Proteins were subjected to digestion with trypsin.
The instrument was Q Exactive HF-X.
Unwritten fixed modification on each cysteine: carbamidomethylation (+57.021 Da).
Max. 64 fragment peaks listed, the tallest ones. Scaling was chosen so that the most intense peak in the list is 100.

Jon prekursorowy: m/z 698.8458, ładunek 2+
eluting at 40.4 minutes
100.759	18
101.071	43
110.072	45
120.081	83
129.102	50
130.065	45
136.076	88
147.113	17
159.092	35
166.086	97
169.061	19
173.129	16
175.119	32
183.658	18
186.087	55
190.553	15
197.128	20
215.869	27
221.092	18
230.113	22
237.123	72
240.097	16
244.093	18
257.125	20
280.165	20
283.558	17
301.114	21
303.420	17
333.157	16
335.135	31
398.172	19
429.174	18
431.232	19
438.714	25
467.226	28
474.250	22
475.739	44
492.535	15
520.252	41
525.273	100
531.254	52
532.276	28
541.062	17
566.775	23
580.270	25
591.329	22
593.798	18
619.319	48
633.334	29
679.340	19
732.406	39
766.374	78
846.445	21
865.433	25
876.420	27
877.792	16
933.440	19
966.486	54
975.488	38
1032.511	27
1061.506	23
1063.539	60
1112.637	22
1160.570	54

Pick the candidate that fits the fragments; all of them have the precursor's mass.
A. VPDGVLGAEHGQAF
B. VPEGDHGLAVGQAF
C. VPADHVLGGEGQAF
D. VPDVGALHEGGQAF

Choice C, VPADHVLGGEGQAF. The number of matched b and y ions is 6 for A, 8 for B, 10 for C and 6 for D.

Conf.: very high, 99%
Marked peaks: 101.071 (imm(Q)), 110.072 (imm(H)), 120.081 (imm(F)), 166.086 (y1), 197.128 (b2), 237.123 (y2), 244.093 (int GGE), 257.125 (int GQA), 301.114 (int GGEG), 520.252 (b5), 619.319 (b6), 633.334 (int PADHVL), 732.406 (b7), 846.445 (b9), 975.488 (b10), 1032.511 (b11), 1160.570 (b12)